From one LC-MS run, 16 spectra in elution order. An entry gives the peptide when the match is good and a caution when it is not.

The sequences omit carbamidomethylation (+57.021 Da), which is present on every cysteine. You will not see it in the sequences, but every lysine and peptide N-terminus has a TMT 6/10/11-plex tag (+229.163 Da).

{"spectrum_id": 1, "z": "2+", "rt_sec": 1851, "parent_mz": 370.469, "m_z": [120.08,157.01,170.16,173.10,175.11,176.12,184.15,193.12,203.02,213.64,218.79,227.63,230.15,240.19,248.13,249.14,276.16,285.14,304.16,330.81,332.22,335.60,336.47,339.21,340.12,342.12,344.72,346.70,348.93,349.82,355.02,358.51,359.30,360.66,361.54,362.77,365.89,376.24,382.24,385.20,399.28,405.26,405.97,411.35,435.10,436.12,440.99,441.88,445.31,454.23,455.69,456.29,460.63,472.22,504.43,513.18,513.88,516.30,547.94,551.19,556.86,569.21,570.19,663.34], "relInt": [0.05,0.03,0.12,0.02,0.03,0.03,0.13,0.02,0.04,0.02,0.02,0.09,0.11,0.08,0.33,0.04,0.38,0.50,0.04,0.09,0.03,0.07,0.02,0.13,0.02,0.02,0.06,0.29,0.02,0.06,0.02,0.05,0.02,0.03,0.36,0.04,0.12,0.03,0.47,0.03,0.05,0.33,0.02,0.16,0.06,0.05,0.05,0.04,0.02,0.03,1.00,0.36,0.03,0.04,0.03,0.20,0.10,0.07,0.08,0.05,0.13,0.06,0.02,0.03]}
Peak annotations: none made
Putative IDs: no reliable match

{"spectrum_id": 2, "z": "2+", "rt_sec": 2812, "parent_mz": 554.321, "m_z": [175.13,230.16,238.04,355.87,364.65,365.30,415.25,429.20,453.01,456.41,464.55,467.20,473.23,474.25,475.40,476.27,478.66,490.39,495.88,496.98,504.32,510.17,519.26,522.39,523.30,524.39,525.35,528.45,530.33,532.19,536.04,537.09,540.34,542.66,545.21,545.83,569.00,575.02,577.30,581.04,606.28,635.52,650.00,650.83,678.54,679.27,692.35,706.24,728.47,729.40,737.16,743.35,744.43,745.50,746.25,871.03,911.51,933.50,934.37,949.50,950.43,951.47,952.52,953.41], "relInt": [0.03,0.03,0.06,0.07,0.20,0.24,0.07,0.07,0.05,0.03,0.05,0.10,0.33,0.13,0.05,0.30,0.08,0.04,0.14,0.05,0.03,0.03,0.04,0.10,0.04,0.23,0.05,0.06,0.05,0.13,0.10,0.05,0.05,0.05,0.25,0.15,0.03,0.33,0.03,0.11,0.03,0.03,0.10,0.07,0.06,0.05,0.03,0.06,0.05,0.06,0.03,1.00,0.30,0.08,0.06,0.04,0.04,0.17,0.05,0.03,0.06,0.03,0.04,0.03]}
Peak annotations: none made
Putative IDs: none found

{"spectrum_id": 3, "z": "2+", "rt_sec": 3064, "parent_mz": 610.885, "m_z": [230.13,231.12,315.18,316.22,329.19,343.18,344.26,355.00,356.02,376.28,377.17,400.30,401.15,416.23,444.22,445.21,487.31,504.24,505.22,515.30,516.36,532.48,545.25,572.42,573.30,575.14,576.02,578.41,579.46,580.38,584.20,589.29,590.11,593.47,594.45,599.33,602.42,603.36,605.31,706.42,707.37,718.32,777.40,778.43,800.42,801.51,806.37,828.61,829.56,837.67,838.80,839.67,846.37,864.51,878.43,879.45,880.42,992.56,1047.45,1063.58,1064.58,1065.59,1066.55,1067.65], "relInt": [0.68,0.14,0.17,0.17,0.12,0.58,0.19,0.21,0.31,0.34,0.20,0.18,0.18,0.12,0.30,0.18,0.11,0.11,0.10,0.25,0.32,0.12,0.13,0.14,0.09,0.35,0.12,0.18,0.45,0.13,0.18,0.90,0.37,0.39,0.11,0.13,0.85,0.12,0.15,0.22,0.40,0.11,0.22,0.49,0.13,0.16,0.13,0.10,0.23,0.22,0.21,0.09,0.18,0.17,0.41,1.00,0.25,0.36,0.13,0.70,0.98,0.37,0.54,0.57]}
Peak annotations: y1 at 376.28; y2 at 504.24; y3 at 605.31; y4 at 706.42; y5 at 777.40; y6 at 878.43; b1 at 343.18; b2 at 444.22; b3 at 515.30; a1 at 315.18; a2 at 416.23; a3 at 487.31
Putative IDs:
- LTATTQK, probability 0.90

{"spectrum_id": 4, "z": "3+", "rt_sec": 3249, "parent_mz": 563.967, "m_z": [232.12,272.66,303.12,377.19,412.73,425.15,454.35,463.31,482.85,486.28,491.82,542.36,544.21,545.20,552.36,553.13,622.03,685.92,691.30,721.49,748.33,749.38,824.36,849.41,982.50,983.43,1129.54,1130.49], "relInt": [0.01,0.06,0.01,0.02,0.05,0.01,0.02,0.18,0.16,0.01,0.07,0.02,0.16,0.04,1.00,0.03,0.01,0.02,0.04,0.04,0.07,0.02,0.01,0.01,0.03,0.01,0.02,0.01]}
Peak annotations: none made
Putative IDs: unidentified

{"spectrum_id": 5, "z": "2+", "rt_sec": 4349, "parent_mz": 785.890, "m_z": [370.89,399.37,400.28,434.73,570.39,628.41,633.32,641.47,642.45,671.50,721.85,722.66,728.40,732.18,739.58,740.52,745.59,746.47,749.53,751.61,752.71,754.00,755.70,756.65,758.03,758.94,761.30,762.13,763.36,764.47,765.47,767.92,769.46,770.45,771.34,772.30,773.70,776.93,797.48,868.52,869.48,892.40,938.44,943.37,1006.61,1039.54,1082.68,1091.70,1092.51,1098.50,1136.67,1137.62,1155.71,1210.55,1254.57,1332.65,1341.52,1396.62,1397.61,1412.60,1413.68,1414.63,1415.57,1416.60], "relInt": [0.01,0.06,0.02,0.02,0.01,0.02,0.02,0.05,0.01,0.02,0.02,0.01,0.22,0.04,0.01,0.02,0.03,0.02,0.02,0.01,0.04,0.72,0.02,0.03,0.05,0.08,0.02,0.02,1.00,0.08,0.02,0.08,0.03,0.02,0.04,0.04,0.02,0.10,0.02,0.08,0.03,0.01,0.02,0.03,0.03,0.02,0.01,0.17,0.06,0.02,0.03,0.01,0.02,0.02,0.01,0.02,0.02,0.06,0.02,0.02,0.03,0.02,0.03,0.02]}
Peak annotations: none made
Putative IDs: no peptide assigned

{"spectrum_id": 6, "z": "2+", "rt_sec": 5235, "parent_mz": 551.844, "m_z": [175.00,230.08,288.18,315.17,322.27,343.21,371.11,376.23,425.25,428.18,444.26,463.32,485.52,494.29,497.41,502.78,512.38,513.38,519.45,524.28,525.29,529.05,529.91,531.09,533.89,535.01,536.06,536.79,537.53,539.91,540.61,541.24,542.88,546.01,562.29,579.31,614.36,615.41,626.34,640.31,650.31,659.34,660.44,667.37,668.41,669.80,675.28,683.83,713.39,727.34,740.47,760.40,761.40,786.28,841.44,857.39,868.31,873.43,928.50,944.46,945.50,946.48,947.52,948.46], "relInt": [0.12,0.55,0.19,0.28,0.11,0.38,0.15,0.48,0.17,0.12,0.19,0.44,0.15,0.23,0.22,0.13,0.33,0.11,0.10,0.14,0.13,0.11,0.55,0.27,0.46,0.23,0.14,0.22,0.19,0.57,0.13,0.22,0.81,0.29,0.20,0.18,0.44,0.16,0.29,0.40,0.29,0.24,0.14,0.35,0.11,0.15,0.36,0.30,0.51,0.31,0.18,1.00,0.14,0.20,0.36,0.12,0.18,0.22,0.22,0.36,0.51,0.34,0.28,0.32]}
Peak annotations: y1 at 175.00; y6 at 659.34; y7 at 760.40; b1 at 343.21; b2 at 444.26; b4 at 614.36; b5 at 713.39; b6 at 841.44; b7 at 928.50; a1 at 315.17; parent-H2O 2+ at 542.88; b4 isotope at 615.41; y6 isotope at 660.44; y7 isotope at 761.40
Putative IDs:
- ITLGVQSR, probability 0.95

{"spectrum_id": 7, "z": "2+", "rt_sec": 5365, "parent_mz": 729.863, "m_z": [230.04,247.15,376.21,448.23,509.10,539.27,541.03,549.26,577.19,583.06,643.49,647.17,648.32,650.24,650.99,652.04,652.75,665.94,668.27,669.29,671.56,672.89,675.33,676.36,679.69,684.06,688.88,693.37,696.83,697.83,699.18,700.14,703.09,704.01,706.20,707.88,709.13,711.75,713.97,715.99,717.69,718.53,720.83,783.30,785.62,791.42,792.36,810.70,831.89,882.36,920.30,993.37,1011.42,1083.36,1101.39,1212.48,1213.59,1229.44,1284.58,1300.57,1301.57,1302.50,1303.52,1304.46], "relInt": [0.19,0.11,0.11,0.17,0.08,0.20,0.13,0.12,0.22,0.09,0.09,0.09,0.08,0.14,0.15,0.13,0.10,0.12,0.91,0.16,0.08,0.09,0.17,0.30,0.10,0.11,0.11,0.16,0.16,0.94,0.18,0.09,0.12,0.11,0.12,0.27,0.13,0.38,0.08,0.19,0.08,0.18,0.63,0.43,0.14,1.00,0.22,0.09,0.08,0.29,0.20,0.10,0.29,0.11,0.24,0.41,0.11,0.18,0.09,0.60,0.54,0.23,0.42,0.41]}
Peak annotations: none made
Putative IDs: unknown

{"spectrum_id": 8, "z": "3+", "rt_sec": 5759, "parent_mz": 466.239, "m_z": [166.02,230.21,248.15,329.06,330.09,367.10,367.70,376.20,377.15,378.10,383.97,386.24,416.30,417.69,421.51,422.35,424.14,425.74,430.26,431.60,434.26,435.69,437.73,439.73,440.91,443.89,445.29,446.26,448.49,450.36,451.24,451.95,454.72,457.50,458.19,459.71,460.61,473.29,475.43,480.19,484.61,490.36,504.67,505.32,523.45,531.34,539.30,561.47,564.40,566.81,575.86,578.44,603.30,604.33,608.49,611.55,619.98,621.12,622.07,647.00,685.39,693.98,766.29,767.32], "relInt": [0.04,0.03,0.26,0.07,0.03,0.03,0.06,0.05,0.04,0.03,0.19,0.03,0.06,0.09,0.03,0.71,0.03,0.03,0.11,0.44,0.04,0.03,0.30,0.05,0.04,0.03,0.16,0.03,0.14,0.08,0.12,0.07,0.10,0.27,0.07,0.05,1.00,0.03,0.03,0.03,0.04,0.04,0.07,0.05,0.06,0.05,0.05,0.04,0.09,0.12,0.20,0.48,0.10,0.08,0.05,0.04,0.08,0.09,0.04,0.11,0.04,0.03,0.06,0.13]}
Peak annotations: none made
Putative IDs: no confident match

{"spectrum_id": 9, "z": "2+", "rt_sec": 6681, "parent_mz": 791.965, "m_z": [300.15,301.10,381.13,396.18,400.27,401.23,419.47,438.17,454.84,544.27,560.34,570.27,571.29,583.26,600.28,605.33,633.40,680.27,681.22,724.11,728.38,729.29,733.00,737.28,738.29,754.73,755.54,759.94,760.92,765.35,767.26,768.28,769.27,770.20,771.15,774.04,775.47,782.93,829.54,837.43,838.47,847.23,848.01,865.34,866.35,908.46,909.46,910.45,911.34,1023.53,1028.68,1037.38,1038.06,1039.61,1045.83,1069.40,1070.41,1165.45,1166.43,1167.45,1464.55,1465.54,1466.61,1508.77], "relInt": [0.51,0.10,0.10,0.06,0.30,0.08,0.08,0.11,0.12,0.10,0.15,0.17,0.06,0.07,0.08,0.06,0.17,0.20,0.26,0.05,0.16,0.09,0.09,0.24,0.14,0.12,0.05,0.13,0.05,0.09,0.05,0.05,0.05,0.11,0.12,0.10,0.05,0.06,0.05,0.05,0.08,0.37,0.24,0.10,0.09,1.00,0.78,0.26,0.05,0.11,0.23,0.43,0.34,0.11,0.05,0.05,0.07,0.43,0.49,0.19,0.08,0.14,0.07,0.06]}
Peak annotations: none made
Putative IDs: no peptide assigned

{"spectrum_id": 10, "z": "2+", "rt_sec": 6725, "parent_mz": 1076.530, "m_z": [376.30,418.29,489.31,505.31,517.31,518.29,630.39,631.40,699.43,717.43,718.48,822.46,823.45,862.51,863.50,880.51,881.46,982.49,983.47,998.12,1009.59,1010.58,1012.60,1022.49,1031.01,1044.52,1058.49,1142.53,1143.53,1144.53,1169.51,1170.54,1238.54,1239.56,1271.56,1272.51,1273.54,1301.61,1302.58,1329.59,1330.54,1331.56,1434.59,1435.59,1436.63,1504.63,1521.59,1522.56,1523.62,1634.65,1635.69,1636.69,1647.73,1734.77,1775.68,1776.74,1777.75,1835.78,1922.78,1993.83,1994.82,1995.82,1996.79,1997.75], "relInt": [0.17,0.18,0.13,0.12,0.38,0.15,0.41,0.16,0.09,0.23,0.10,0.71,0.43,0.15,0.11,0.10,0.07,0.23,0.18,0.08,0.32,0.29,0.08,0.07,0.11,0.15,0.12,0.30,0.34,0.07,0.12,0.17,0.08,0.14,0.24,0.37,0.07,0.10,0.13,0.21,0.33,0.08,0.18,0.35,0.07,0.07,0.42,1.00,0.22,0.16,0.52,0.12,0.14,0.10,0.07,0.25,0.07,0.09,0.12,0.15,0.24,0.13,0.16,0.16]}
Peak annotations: none made
Putative IDs: no peptide assigned

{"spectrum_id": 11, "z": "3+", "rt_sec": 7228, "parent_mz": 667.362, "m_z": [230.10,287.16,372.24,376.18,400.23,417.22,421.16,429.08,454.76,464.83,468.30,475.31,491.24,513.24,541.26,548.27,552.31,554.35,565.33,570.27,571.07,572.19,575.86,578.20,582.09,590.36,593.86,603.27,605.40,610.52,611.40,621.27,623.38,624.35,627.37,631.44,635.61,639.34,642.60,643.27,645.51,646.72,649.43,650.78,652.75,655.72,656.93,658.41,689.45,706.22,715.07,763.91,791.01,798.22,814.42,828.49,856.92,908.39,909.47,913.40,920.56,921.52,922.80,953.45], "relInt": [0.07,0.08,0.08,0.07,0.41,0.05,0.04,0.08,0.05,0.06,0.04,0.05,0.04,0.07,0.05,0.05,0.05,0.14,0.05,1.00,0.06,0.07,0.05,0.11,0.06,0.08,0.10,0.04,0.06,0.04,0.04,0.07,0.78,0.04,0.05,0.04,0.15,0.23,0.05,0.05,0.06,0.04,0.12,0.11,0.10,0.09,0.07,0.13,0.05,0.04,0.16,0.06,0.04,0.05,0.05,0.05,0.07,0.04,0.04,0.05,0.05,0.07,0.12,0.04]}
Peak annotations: y11 2+ at 593.86; y12 2+ at 658.41; y13 2+ at 715.07; b3 at 572.19; b5 at 814.42; b9 2+ at 578.20; y12-H2O 2+ at 649.43; b3-H2O at 554.35
Putative IDs:
- VQDLEAAQALAQSDRR, probability 0.65
- something else, probability 0.35

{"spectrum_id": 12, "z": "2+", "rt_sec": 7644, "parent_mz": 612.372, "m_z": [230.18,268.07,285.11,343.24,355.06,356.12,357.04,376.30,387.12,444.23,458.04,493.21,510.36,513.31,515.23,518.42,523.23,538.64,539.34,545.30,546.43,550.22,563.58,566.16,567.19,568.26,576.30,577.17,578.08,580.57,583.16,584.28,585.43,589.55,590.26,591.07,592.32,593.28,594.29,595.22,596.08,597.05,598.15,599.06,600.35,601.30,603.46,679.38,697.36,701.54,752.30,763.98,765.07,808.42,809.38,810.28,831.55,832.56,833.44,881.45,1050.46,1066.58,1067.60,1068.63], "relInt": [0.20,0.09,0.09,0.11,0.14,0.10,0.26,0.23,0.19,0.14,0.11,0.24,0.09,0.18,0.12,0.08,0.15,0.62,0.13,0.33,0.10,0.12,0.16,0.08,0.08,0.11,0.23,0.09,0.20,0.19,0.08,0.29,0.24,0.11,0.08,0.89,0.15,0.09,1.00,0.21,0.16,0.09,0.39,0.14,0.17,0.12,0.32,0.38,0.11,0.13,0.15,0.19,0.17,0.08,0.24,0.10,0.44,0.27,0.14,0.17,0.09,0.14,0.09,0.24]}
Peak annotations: none made
Putative IDs: none found

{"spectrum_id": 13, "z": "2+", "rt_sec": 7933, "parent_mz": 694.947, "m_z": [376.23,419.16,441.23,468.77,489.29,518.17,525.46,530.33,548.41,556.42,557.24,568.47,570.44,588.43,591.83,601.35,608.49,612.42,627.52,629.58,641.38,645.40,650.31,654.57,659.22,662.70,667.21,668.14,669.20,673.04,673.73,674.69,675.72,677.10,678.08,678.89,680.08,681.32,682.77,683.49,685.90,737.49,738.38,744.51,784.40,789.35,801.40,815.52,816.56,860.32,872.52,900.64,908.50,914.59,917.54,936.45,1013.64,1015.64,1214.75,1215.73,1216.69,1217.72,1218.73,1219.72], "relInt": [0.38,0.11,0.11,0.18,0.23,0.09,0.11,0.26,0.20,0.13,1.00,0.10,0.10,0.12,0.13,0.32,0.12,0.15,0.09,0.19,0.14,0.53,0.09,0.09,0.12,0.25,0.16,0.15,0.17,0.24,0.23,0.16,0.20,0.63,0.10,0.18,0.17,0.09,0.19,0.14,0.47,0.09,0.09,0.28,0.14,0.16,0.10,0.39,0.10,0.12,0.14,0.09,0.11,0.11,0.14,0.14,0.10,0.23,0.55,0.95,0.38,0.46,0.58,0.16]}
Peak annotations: y1 at 376.23; y3 at 588.43; y4 at 744.51; y5 at 900.64; b2 at 489.29; b3 at 645.40; b4 at 801.40; b5 at 914.59; b6 at 1013.64; y3-H2O at 570.44; b4-NH3 at 784.40; parent-H2O 2+ at 685.90
Putative IDs:
- QMRRLVK, probability 0.55
- something else, probability 0.45

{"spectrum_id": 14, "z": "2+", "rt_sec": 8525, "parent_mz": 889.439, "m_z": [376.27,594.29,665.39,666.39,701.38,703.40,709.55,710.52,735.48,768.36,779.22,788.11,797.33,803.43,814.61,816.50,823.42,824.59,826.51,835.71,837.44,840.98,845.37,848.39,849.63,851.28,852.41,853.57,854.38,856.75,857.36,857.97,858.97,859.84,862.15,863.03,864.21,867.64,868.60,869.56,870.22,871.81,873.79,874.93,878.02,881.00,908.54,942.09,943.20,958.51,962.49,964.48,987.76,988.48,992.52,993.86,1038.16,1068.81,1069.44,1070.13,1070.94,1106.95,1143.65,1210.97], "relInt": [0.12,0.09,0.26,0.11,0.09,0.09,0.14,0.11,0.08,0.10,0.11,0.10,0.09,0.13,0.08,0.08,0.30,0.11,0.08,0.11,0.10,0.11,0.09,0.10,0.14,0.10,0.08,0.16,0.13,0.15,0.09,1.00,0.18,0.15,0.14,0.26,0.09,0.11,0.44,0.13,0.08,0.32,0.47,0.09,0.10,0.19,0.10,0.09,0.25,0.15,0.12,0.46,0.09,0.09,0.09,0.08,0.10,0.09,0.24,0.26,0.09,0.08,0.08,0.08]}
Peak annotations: none made
Putative IDs: no peptide assigned

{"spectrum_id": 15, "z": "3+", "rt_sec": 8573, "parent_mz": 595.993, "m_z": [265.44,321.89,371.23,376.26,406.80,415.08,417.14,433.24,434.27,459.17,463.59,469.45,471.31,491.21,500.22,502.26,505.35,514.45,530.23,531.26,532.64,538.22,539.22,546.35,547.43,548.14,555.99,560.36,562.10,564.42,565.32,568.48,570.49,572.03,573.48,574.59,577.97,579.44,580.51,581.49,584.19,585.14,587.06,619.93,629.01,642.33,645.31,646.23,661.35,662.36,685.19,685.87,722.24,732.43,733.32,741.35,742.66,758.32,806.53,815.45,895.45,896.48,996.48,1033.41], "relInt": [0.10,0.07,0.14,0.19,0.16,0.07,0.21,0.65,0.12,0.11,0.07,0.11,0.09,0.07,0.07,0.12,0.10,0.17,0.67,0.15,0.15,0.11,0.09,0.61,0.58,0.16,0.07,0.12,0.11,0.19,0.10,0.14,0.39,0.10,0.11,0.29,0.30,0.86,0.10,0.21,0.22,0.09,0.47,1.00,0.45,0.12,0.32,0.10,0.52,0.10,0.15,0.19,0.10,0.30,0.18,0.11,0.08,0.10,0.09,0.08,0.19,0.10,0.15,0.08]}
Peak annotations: y3 at 417.14; y4 at 530.23; y13 2+ at 722.24; b4 at 642.33; b4 2+ at 321.89; b5 at 741.35; b7 2+ at 471.31; b9 2+ at 579.44; b10 2+ at 629.01; b13 2+ at 806.53; b9-H2O 2+ at 570.49; b10-H2O 2+ at 619.93; a2 at 415.08; b3 or y9-H2O 2+ at 514.45; y4 isotope at 531.26
Putative IDs:
- NVAQVAEDTVLQNR, probability 0.90

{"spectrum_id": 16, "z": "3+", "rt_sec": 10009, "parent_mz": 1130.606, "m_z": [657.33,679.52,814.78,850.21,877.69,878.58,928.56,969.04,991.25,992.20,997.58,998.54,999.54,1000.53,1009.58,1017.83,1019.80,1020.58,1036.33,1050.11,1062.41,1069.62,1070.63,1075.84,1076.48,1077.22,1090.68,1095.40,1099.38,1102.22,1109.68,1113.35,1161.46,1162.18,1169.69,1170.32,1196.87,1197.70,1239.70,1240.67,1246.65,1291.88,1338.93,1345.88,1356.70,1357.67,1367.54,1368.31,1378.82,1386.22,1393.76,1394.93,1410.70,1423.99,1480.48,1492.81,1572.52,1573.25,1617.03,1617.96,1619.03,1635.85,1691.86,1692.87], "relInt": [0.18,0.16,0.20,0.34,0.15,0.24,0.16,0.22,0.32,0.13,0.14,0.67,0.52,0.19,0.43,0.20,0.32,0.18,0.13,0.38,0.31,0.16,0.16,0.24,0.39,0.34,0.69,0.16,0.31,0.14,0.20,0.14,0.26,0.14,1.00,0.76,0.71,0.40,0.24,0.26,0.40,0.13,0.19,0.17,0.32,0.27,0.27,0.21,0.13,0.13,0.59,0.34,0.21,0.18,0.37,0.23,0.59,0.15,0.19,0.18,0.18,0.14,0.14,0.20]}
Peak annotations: none made
Putative IDs: no peptide assigned

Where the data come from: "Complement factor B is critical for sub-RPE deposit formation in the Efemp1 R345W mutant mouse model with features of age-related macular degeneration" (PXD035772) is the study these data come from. Species: Mus musculus. The digestion used trypsin. Fragmentation was carried out by CID, with Orbitrap Fusion Lumos as the instrument. MS2 resolution: low (0.5 m/z tolerance).